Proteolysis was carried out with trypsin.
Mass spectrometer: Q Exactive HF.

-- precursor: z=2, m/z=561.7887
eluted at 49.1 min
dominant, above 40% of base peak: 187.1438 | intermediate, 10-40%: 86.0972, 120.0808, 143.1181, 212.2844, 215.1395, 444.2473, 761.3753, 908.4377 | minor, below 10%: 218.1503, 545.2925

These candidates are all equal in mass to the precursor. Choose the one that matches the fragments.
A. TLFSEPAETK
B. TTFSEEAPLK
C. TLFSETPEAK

TLFSETPEAK (C). Looking at matched b and y ions, we get 4 for A, 0 for B and 6 for C.

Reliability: 0.99
Peak labels: [(86.10, "immonium L/I"), (120.08, "immonium F"), (187.14, "a2"), (215.14, "b2"), (218.15, "y2"), (444.25, "y4"), (545.29, "y5"), (761.38, "y7"), (908.44, "y8")]